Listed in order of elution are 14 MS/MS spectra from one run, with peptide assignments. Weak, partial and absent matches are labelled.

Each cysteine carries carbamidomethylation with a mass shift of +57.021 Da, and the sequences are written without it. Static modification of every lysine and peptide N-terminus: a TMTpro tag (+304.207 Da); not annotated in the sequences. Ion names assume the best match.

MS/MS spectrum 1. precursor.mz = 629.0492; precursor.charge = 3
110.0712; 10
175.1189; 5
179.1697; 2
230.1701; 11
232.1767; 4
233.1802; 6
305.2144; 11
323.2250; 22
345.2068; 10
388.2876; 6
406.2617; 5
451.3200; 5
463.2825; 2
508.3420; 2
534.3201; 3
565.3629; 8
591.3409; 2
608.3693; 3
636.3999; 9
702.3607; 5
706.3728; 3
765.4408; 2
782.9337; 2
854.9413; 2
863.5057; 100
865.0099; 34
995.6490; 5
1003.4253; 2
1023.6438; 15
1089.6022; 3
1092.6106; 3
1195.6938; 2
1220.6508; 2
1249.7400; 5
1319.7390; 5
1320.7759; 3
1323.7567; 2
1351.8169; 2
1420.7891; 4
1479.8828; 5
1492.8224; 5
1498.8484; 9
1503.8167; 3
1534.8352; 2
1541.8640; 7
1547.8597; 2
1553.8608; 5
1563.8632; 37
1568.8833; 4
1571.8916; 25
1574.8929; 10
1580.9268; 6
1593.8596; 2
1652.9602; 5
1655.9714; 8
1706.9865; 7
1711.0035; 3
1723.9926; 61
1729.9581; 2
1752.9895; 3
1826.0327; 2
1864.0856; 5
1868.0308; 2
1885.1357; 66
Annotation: 451.3200 y1, 508.3420 y2, 1351.8169 y7, 1479.8828 y8, 406.2617 b1, 534.3201 b2, 1885.1357 parent, 305.2144 whole tag
Rank 1: TQEPQGKGK, 40%
Observed mass: 1884.126 Da

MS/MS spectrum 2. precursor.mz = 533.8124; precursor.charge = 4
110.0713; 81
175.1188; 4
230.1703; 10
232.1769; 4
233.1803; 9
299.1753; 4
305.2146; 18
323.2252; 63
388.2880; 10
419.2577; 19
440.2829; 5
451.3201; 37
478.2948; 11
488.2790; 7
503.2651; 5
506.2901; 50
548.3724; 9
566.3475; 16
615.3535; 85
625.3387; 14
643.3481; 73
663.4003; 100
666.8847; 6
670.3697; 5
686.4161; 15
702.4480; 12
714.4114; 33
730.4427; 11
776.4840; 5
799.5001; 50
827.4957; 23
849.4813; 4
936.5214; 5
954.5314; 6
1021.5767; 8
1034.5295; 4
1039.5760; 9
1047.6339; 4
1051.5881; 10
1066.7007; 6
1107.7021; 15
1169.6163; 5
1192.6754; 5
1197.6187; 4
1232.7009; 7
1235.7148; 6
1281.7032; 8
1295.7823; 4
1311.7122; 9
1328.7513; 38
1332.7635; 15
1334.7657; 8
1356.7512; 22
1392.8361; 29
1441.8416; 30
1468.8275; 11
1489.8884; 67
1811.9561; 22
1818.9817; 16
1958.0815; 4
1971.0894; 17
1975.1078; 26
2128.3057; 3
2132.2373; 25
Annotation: nothing assigned
Rank 1: no peptide assigned
Observed mass: 2131.220 Da

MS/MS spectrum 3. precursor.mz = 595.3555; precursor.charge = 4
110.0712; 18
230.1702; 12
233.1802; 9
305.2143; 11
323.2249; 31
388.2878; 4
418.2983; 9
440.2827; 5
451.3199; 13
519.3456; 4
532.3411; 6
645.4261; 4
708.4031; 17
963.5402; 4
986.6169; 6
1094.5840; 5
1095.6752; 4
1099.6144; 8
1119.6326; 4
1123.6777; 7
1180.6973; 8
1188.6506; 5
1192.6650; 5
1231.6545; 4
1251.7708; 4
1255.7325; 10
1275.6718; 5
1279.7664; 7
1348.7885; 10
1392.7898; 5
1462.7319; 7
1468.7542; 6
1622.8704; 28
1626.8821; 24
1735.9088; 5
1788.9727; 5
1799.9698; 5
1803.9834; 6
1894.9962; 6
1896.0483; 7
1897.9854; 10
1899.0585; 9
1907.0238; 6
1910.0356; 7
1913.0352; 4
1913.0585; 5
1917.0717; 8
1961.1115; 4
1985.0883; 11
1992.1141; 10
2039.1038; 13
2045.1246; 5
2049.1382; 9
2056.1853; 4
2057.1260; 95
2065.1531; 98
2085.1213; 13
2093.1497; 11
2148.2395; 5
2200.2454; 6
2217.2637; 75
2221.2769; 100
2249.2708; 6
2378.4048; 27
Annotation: nothing assigned
Rank 1: no confident match
Observed mass: 2377.393 Da

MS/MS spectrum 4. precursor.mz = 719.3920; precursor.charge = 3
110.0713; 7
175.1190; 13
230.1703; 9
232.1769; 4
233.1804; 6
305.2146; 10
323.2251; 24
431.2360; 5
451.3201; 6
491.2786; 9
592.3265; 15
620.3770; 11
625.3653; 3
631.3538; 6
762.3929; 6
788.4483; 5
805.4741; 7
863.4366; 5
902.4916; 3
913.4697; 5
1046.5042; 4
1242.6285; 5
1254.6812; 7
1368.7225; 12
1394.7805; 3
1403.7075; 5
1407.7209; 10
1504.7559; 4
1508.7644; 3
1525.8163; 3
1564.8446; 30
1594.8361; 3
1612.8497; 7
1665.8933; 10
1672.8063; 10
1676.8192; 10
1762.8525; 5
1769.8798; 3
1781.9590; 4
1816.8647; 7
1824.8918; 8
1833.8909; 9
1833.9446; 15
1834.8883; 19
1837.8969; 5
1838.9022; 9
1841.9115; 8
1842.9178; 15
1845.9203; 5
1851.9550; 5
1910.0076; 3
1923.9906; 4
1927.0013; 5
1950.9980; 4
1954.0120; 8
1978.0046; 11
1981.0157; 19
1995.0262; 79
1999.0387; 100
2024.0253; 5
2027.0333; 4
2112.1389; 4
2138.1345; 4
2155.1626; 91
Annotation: nothing assigned
Rank 1: none found
Observed mass: 2155.154 Da

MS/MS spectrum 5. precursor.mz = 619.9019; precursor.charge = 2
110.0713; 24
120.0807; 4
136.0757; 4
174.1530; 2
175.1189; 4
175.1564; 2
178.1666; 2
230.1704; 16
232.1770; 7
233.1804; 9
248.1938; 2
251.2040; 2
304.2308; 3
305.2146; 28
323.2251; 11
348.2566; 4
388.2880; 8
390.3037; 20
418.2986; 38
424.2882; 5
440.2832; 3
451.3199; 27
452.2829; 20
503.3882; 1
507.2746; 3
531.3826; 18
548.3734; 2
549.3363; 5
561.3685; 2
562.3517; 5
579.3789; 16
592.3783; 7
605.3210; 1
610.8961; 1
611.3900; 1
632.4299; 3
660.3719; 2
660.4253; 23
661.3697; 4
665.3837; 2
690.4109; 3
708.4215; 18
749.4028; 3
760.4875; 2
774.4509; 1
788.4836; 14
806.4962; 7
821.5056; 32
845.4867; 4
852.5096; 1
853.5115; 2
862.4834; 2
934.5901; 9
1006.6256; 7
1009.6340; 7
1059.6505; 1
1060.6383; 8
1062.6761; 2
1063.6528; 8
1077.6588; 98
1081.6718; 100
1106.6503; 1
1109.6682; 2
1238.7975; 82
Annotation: nothing assigned
Rank 1: unassigned
Observed mass: 1237.789 Da

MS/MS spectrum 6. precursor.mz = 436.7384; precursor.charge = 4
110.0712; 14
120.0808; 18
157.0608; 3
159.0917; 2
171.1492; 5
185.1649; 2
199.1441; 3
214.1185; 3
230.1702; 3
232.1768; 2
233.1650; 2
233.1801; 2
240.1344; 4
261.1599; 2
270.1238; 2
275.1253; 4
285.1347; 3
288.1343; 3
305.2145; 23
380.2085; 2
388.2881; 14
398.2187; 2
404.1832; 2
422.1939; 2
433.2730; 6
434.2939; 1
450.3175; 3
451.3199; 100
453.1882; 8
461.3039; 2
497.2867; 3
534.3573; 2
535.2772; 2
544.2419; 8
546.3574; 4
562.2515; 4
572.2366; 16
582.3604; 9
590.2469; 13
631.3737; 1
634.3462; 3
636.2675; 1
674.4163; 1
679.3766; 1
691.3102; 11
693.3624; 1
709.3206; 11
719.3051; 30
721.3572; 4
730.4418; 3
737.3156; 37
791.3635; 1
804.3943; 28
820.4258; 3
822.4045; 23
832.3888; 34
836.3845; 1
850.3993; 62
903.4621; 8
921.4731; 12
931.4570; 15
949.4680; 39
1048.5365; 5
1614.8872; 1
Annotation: nothing assigned
Rank 1: unassigned
Observed mass: 1742.924 Da

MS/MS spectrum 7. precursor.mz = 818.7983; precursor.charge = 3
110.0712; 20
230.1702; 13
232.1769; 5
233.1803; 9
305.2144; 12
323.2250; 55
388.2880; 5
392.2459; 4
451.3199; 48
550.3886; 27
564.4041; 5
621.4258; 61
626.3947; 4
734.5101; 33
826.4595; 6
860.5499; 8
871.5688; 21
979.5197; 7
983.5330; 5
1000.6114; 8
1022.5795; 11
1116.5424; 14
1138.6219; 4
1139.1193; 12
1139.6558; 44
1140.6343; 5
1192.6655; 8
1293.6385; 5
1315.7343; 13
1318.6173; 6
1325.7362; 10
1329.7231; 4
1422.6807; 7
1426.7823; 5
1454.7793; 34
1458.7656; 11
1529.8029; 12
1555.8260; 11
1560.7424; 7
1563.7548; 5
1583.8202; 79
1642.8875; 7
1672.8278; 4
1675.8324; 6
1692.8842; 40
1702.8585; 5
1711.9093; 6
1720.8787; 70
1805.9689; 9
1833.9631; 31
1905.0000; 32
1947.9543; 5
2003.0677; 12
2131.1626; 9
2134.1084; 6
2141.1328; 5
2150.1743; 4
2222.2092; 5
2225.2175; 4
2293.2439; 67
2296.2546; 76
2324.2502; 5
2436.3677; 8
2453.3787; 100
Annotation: nothing assigned
Rank 1: not identified
Observed mass: 2453.373 Da

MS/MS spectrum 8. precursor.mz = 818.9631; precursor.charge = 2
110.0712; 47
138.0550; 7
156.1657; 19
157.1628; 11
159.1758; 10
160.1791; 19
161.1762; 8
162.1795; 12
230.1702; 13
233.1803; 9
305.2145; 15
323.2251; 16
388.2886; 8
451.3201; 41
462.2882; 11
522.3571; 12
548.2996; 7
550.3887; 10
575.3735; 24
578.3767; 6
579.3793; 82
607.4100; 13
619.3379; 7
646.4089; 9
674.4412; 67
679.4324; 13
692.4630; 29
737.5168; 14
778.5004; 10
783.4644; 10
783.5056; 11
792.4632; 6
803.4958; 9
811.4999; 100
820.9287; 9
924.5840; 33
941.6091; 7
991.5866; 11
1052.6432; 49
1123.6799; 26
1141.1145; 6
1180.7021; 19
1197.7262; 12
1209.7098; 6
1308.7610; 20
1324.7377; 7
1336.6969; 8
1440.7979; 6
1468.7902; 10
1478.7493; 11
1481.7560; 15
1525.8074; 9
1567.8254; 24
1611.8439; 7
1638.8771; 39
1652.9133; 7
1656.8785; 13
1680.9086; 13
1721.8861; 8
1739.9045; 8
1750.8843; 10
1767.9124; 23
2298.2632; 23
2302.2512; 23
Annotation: nothing assigned
Rank 1: none found
Observed mass: 1635.912 Da

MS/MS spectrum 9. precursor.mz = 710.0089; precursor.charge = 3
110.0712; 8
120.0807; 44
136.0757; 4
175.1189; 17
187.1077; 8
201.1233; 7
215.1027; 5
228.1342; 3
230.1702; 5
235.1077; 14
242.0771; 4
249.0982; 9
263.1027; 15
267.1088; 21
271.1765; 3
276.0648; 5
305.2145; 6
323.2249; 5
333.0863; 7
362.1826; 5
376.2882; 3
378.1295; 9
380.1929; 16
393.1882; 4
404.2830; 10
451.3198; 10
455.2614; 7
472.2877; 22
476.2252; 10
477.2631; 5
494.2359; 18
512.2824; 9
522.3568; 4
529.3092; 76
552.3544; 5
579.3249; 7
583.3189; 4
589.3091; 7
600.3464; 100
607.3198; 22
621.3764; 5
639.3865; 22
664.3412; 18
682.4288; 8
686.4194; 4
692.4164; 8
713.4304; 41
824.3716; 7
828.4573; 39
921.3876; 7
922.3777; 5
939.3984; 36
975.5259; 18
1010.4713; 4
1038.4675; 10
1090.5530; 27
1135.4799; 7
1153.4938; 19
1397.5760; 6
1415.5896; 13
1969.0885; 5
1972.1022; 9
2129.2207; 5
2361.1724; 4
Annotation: nothing assigned
Rank 1: not identified
Observed mass: 2127.005 Da

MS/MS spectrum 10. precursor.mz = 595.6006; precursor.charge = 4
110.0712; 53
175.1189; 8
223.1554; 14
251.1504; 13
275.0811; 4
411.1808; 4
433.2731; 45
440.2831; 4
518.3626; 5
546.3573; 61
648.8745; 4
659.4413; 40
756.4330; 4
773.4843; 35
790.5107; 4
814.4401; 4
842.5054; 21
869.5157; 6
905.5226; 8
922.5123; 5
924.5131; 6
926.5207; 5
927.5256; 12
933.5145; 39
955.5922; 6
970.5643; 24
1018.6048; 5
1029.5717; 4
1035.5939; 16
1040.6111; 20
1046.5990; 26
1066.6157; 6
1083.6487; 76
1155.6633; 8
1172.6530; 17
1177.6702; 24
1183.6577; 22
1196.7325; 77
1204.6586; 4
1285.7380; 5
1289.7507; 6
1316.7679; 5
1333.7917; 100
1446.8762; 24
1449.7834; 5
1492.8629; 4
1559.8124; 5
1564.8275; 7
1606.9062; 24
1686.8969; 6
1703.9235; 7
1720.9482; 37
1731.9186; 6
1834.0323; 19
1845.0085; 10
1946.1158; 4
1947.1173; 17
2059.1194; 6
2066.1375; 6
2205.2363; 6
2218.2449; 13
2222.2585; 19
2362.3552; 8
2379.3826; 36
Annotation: nothing assigned
Rank 1: unknown
Observed mass: 2378.373 Da

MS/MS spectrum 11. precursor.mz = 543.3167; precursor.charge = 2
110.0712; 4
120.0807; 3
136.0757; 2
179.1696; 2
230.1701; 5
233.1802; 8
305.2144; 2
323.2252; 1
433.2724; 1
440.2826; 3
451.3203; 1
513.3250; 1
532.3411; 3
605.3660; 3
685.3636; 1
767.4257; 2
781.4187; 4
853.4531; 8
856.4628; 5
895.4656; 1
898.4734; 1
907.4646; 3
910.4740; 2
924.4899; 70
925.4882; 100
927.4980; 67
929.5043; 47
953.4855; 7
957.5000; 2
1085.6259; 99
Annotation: nothing assigned
Rank 1: unknown
Observed mass: 1084.619 Da

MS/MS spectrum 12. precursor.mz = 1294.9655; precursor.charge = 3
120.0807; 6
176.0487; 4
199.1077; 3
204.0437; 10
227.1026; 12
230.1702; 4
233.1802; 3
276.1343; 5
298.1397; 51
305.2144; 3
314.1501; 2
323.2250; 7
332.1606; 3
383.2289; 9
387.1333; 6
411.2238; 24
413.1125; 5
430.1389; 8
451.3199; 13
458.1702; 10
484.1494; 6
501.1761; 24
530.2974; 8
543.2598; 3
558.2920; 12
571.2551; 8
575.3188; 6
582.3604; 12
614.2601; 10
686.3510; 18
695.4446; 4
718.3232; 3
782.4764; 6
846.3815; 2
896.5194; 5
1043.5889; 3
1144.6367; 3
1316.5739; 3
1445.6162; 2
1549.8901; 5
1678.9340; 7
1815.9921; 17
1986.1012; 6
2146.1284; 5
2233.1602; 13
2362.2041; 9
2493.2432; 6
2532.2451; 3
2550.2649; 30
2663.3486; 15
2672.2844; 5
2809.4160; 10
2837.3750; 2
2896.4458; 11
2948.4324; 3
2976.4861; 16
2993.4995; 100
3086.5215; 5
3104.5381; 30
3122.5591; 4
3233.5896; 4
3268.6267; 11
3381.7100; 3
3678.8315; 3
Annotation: nothing assigned
Rank 1: none found
Observed mass: 3881.875 Da

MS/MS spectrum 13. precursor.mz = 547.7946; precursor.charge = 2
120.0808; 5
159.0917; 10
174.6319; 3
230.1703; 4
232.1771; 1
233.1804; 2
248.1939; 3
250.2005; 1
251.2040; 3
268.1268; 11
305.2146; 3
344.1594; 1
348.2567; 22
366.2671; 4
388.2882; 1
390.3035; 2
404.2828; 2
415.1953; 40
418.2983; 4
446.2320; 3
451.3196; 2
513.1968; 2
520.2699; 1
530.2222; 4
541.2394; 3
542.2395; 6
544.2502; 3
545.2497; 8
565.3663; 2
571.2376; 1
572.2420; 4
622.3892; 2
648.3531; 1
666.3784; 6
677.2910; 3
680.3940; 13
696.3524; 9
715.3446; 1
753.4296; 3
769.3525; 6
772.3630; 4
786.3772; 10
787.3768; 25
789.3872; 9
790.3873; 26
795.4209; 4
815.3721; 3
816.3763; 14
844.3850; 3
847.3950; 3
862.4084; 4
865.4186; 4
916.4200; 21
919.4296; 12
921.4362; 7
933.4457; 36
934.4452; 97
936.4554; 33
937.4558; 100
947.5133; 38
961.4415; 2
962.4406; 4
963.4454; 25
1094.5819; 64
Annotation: nothing assigned
Rank 1: unidentified
Observed mass: 1093.575 Da

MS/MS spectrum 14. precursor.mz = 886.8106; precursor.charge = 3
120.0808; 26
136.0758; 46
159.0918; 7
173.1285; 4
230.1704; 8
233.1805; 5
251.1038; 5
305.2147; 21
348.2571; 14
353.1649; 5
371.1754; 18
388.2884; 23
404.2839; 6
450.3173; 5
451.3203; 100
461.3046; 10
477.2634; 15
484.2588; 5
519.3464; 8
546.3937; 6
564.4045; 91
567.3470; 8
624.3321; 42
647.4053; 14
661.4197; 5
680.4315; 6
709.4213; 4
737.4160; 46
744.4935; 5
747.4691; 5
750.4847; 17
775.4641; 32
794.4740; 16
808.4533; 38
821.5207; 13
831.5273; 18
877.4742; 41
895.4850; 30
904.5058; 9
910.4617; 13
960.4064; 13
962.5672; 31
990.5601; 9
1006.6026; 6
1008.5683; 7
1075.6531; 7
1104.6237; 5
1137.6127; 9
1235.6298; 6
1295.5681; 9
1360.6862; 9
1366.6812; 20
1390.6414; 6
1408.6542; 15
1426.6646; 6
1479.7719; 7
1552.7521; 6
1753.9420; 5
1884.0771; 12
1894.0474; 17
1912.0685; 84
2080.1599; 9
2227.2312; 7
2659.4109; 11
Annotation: nothing assigned
Rank 1: no peptide assigned
Observed mass: 2657.410 Da

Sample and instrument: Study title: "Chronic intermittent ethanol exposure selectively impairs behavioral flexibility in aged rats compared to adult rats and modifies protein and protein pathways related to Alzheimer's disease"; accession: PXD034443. Species of origin: Rattus norvegicus. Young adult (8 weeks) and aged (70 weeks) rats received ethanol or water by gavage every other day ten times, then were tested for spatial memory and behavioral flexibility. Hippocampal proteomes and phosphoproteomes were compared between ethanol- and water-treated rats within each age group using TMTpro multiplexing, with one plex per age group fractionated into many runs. Sample details: material: hippocampus; time: aged (70 weeks old at start); tmt mix: ethanol gavage and water gavage rats; fraction: 9. Enzyme used for proteolysis: trypsin. Mass spectrometer used: Q Exactive HF.